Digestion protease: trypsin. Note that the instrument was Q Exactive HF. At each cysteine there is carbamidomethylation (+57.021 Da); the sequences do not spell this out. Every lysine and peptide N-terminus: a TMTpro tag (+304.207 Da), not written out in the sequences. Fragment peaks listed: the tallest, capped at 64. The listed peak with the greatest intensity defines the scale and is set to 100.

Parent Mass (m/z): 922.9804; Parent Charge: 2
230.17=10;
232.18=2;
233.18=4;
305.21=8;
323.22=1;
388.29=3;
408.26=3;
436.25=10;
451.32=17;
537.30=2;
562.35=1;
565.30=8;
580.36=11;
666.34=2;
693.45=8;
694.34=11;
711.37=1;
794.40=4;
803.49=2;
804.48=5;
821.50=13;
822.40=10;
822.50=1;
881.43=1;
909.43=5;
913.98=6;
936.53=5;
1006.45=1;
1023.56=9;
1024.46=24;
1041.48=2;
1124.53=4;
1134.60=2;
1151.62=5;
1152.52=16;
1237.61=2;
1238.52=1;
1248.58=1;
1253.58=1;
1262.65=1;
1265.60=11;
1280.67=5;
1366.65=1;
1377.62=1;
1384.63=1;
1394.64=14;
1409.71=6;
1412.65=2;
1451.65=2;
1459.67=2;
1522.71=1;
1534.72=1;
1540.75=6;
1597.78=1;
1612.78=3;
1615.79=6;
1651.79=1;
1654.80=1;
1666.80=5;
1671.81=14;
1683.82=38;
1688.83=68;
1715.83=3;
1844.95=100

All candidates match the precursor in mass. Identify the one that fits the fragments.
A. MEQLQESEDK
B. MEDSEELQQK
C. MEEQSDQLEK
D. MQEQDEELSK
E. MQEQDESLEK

Final answer: C, MEEQSDQLEK. Matched ions (b and y): 6 for A, 6 for B, 18 for C, 4 for D and 8 for E.

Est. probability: 0.99
Fragment ions:
precursor	1844.95
b6	1024.46
y1	451.32
b7	1152.52
b9	1394.64
y4	821.50
b8	1265.60
b3	694.34
y2	580.36
b1	436.25
b4	822.40
y6	1023.56
b2	565.30
tag ion	305.21
y3	693.45
y9	1409.71
precursor-H2O 2+	913.98
y4-NH3	804.48
y5	936.53
y7	1151.62
b5	909.43
y8	1280.67
a7	1124.53
a4	794.40
a1	408.26
a3	666.34
a8	1237.61
y4-H2O	803.49
a2	537.30
y7-NH3	1134.60
a9	1366.65
b6-H2O	1006.45
a5	881.43
b8-NH3	1248.58
y8-H2O	1262.65
y2-H2O	562.35
b9-NH3	1377.62